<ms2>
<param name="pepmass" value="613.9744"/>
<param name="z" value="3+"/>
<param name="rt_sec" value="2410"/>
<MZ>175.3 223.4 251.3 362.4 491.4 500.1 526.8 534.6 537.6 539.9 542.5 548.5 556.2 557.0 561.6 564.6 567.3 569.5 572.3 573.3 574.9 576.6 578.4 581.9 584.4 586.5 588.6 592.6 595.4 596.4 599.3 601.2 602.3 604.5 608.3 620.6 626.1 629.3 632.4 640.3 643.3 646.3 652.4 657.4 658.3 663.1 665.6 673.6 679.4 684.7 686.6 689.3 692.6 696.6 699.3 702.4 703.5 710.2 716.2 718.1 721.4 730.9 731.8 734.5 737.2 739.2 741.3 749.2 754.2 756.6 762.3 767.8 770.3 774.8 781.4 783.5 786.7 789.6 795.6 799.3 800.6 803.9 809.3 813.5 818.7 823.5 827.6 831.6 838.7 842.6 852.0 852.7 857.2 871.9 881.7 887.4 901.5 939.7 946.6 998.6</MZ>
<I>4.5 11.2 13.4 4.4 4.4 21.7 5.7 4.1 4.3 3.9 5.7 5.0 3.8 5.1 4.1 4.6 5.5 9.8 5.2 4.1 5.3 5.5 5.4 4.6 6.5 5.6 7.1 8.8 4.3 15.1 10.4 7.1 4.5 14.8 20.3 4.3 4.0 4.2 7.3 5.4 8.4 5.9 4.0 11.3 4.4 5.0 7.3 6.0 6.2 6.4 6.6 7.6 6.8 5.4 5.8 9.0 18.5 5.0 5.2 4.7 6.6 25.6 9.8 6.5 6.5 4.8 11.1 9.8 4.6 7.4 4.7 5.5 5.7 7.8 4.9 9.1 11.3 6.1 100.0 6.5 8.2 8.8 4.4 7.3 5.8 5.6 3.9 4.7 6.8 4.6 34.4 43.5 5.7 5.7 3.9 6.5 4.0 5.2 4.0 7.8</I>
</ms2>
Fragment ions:
mz,ion
703.5,y7
946.6,y9 +QD
657.4,y13^2
730.9,y14^2 +F
795.6,y15^2 +E
852.0,y16^2 +L
251.3,b2 +HL
584.4,b5 +EFG
569.5,b10^2
599.3,y6-17
608.3,precursor-18^3
Potential peptides:
- HLEFGGPRQDSPTGSVR, probability 99%
Chemical formula: C78H122N26O26
Error: -0.5 ppm
Bond coverage: 7 of 16
Species: Pogona vitticeps
Order not shown by the fragments: G6-R8, Q9-D10, S11-R17

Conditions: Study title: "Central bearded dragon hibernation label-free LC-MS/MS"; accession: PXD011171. The sample under study is from Pogona vitticeps. The protein sample was treated with trypsin for digestion. These spectra were measured on Orbitrap Fusion Lumos. MS2 resolution: low (0.5 m/z tolerance).